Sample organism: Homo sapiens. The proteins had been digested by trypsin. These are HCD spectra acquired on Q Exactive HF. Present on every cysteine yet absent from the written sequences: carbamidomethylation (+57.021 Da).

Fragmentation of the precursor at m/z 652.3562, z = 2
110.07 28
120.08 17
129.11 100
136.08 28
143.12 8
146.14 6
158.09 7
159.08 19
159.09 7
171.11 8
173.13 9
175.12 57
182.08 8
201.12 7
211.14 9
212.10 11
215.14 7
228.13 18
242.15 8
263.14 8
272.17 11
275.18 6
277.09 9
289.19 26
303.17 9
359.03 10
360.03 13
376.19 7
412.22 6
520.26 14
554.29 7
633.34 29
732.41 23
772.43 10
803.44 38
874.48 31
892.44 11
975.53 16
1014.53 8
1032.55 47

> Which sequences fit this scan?
1. TGLGTAAVIVMDR [0.99]

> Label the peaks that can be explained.
internal-GL-CO (143.12), y(1)-NH3 (158.09), b(2) (159.08), internal-GL (171.11), y(1) (175.12), internal-GLG (228.13), internal-AAV (242.15), b(5)-H2O (412.22), y(4) (520.26), b(7)-H2O (554.29), y(5) (633.34), y(6) (732.41), y(7) (803.44), y(8) (874.48), y(9) (975.53), y(10)-H2O (1014.53), y(10) (1032.55)

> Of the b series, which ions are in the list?
b2.

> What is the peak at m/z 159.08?
m/z 159.08, ion b(2), the first 2 residues (TG), charge 1+.

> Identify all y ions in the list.
y1, y4, y5, y6, y7, y8, y9 and y10.